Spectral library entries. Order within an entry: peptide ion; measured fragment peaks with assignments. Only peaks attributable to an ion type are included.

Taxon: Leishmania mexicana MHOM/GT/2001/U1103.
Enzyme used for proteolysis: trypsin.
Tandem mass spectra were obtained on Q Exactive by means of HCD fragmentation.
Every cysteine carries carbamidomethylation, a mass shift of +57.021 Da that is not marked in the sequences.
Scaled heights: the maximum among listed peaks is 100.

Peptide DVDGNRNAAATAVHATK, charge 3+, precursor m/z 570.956
[181.109, 3] (int. HA-CO),[187.108, 100] (a2),[209.103, 19] (int. HA),[215.102, 13] (b2),[237.134, 5] (int. VH),[248.160, 7] (y2),[308.171, 9] (int. AVH),[310.150, 5] (int. HAT),[319.197, 15] (y3),[379.208, 4] (int. AVHA),
[409.220, 5] (int. TAVH),[438.246, 6] (y4-H2O),[442.214, 3] (int. GNRN),[443.198, 4] (int. DGNR),[456.257, 19] (y4),[555.324, 9] (y5),[626.361, 7] (y6),[691.369, 6] (y14++),[727.413, 10] (y7),[739.877, 3] (y15-H2O++),
[740.378, 3] (y15-H2O++ 13C),[748.884, 6] (y15++),[798.448, 11] (y8),[814.376, 6] (a8),[842.376, 8] (b8),[869.485, 4] (y9),[885.419, 5] (a9),[913.410, 8] (b9),[956.459, 3] (a10),[984.445, 4] (b10)
Match probability: 99%

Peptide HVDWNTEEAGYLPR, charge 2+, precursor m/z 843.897
[209.139, 100] (a2),[237.134, 43] (b2),[255.145, 15] (y2-NH3),[272.171, 14] (y2),[334.151, 24] (b3-H2O),[352.161, 18] (b3),[385.255, 4] (y3),[605.337, 5] (y5),[676.377, 20] (y6),[805.421, 13] (y7),
[934.464, 11] (y8),[1035.515, 15] (y9),[1149.543, 17] (y10),[1335.625, 36] (y11),[1433.629, 5] (y12-NH3),[1450.657, 70] (y12),[1549.724, 16] (y13)
Match probability: 99%

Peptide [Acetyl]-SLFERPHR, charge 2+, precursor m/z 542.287
[207.124, 15] (int. PH-CO),[225.123, 56] (b2-H2O),[233.165, 16] (int. LF-CO),[235.119, 29] (int. PH),[243.133, 20] (b2),[249.124, 13] (int. FE-CO),[261.159, 9] (int. LF),[277.117, 16] (int. FE),[283.169, 22] (y4++),[286.151, 6] (int. ER),
[295.151, 7] (y2-NH3),[312.177, 8] (y2),[362.207, 7] (a3),[390.201, 17] (b3),[391.217, 12] (y3-H2O),[392.203, 26] (y3-NH3),[409.230, 81] (y3),[412.712, 8] (y6-NH3++),[433.222, 11] (int. FER),[533.285, 18] (prec-H2O++),
[533.778, 12] (prec-NH3++),[548.304, 38] (y4-NH3),[647.348, 11] (a5),[675.344, 39] (b5),[677.347, 74] (y5-NH3),[694.374, 6] (y5),[772.403, 10] (b6),[824.416, 100] (y6-NH3),[881.463, 56] (a7),[909.457, 38] (b7)
Match probability: 99%

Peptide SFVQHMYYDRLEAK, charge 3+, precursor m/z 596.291
[201.123, 9] (y2-NH3),[207.113, 100] (a2),[218.150, 9] (y2),[228.134, 4] (int. VQ),[235.107, 28] (b2),[266.125, 3] (int. QH),[269.107, 12] (int. HM),[365.193, 13] (int. VQH),[616.375, 13] (y5),[663.318, 12] (y10++),
[718.837, 7] (y11-NH3++),[731.405, 3] (y6),[776.363, 3] (b12-H2O++),[841.418, 4] (y13-H2O++),[894.468, 21] (y7),[1057.531, 32] (y8),[1188.578, 35] (y9),[1325.625, 4] (y10)
Match probability: 99%

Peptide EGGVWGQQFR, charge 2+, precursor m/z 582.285
[187.072, 20] (b2),[226.082, 6] (b3-H2O),[244.092, 17] (b3),[305.161, 7] (y2-NH3),[322.188, 11] (y2),[325.151, 3] (b4-H2O),[402.690, 4] (y6-NH3++),[433.219, 7] (y3-NH3),[450.247, 8] (y3),[511.230, 4] (b5-H2O),
[578.304, 9] (y4),[618.299, 10] (y5-NH3),[635.326, 100] (y5),[804.380, 10] (y6-NH3),[821.404, 99] (y6),[977.496, 3] (y8),[1034.516, 3] (y9)
Match probability: 99%

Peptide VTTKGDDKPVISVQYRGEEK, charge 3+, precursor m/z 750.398
[183.113, 13] (b2-H2O),[197.128, 23] (int. PV),[201.123, 16] (b2),[212.140, 11] (int. TK-H2O),[230.150, 35] (int. TK),[244.129, 11] (int. DK),[258.145, 19] (y2-H2O),[276.156, 8] (y2),[284.161, 12] (b3-H2O),[301.150, 7] (y5-NH3++),
[310.212, 7] (int. PVI),[402.201, 6] (int. TKGD),[416.177, 16] (int. KGDD),[584.303, 7] (b6-H2O),[602.308, 9] (b6),[702.879, 12] (y12++),[703.385, 16] (y12++ 13C),[717.348, 17] (b7),[781.383, 25] (y6),[845.438, 16] (b8),
[892.423, 10] (y7-NH3),[901.450, 9] (y16-H2O++),[909.443, 36] (y7),[1008.512, 25] (y8),[1077.531, 11] (y9-H2O),[1078.520, 13] (y9-NH3),[1095.541, 100] (y9),[1191.603, 7] (y10-NH3),[1208.624, 48] (y10),[1307.686, 15] (y11),
[1387.722, 8] (y12-NH3),[1404.749, 57] (y12)
Match probability: 99%